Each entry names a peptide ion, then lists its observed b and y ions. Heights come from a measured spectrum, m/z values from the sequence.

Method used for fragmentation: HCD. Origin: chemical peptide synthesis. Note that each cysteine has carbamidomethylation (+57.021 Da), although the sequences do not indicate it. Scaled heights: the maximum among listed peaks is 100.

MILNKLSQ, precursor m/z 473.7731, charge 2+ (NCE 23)
<pre>
Mz=147.076 | height=8 | ion=y(1)
Mz=234.108 | height=6 | ion=y(2)
Mz=245.132 | height=37 | ion=b(2)
Mz=347.193 | height=1 | ion=y(3)
Mz=351.711 | height=3 | ion=y(6)^2
Mz=358.216 | height=2 | ion=b(3)
Mz=408.253 | height=2 | ion=y(7)^2
Mz=472.259 | height=1 | ion=b(4)
Mz=475.287 | height=7 | ion=y(4)
Mz=589.330 | height=23 | ion=y(5)
Mz=600.354 | height=1 | ion=b(5)
Mz=702.414 | height=100 | ion=y(6)
Mz=713.438 | height=3 | ion=b(6)
Mz=800.470 | height=3 | ion=b(7)
Mz=815.499 | height=14 | ion=y(7)
</pre>

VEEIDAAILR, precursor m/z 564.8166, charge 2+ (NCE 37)
<pre>
Mz=175.119 | height=33 | ion=y(1)
Mz=229.118 | height=99 | ion=b(2)
Mz=272.184 | height=1 | ion=y(5)^2
Mz=288.203 | height=13 | ion=y(2)
Mz=358.161 | height=27 | ion=b(3)
Mz=386.240 | height=1 | ion=y(7)^2
Mz=401.287 | height=14 | ion=y(3)
Mz=471.245 | height=1 | ion=b(4)
Mz=472.324 | height=26 | ion=y(4)
Mz=543.361 | height=98 | ion=y(5)
Mz=658.388 | height=100 | ion=y(6)
Mz=771.472 | height=50 | ion=y(7)
Mz=900.515 | height=88 | ion=y(8)
Mz=1029.557 | height=25 | ion=y(9)
</pre>

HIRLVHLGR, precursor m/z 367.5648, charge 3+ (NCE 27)
<pre>
Mz=175.119 | height=12 | ion=y(1)
Mz=204.129 | height=7 | ion=b(3)^2
Mz=232.140 | height=19 | ion=y(2)
Mz=241.645 | height=26 | ion=y(4)^2
Mz=251.150 | height=10 | ion=b(2)
Mz=260.671 | height=6 | ion=b(4)^2
Mz=310.206 | height=10 | ion=b(5)^2
Mz=345.224 | height=53 | ion=y(3)
Mz=347.722 | height=2 | ion=y(6)^2
Mz=378.735 | height=27 | ion=b(6)^2
Mz=407.251 | height=4 | ion=b(3)
Mz=425.772 | height=28 | ion=y(7)^2
Mz=463.788 | height=3 | ion=b(8)^2
Mz=482.314 | height=100 | ion=y(8)^2
Mz=520.335 | height=7 | ion=b(4)
Mz=581.352 | height=5 | ion=y(5)
Mz=619.404 | height=19 | ion=b(5)
Mz=694.436 | height=6 | ion=y(6)
Mz=756.463 | height=4 | ion=b(6)
</pre>

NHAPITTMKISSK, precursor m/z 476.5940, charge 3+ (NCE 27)
<pre>
Mz=147.113 | height=38 | ion=y(1)
Mz=234.145 | height=7 | ion=y(2)
Mz=252.109 | height=72 | ion=b(2)
Mz=281.682 | height=3 | ion=y(5)^2
Mz=317.669 | height=12 | ion=b(6)^2
Mz=321.177 | height=13 | ion=y(3)
Mz=323.146 | height=53 | ion=b(3)
Mz=347.202 | height=10 | ion=y(6)^2
Mz=397.726 | height=15 | ion=y(7)^2
Mz=420.199 | height=8 | ion=b(4)
Mz=434.261 | height=32 | ion=y(4)
Mz=448.250 | height=13 | ion=y(8)^2
Mz=504.792 | height=3 | ion=y(9)^2
Mz=533.283 | height=31 | ion=b(5)
Mz=553.318 | height=75 | ion=y(10)^2
Mz=562.356 | height=33 | ion=y(5)
Mz=588.836 | height=100 | ion=y(11)^2
Mz=634.331 | height=11 | ion=b(6)
Mz=657.366 | height=3 | ion=y(12)^2
Mz=693.396 | height=33 | ion=y(6)
Mz=735.378 | height=10 | ion=b(7)
Mz=794.444 | height=35 | ion=y(7)
Mz=866.419 | height=7 | ion=b(8)
Mz=895.492 | height=32 | ion=y(8)
Mz=1008.576 | height=8 | ion=y(9)
</pre>